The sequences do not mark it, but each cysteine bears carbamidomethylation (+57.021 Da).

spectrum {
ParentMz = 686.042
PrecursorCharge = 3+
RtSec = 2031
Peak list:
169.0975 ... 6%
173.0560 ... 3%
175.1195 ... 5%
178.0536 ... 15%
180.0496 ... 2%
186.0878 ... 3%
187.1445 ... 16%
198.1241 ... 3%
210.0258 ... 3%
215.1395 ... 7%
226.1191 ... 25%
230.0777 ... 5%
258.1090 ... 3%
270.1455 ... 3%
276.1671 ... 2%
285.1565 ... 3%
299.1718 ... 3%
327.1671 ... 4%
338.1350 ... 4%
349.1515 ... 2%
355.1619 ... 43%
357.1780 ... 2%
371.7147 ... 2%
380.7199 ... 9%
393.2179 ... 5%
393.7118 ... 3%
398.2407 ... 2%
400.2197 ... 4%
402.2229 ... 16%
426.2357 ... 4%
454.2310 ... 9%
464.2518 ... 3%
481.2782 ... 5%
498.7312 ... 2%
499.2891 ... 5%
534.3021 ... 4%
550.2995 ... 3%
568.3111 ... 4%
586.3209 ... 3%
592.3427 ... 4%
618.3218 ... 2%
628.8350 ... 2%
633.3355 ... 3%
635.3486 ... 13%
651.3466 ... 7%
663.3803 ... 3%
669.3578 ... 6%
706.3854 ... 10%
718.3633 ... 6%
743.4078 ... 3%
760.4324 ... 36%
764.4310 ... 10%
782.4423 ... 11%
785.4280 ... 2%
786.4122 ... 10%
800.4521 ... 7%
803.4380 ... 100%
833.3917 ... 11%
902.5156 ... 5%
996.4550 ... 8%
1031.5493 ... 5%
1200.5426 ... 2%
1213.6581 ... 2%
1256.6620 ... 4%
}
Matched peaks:
| m/z | ion |
|---|---|
| 175.1195 | y1 |
| 276.1671 | y2 |
| 534.3021 | y4 |
| 635.3486 | y5 |
| 706.3854 | y6 |
| 803.4380 | y7 |
| 402.2229 | y7++ |
| 902.5156 | y8 |
| 1031.5493 | y9 |
| 1256.6620 | y11 |
| 628.8350 | y11++ |
| 215.1395 | b2 |
| 400.2197 | b4 |
| 499.2891 | b5 |
| 586.3209 | b6 |
| 800.4521 | b8 |
| 618.3218 | y5-NH3 |
| 785.4280 | y7-H2O |
| 786.4122 | y7-NH3 |
| 393.2179 | y7-H2O++ |
| 393.7118 | y7-NH3++ |
| 481.2782 | b5-H2O |
| 568.3111 | b6-H2O |
| 669.3578 | b7-H2O |
| 782.4423 | b8-H2O |
| 187.1445 | a2 |
| 169.0975 | internal PA |
| 186.0878 | internal GQ |
| 198.1241 | internal PQ-CO |
| 226.1191 | internal PQ |
| 258.1090 | internal QE |
| 270.1455 | internal PAT |
| 285.1565 | internal GQV |
| 299.1718 | internal IGQ |
| 355.1619 | internal PQE |
| 357.1780 | internal QEV |
| 398.2407 | internal IGQV |
| 454.2310 | internal PQEV |
Interpretation: TIGQVSTIPQEVPATSK[Carbamyl]TR
Confidence: 90%
Mods: carbamylation on K17; Molecular formula: C87H150N26O31; Calculated monoisotopic mass: 2055.0960 Da; Matched intensity: 70%; Order not fixed by the main ion series: T1-I2, G3-Q4, T7-I8, P9-Q10, S16-K17

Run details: The sample originates from Candidatus Nitrospira inopinata. Proteins were proteolysed with trypsin. Acquired on Q Exactive HF with HCD.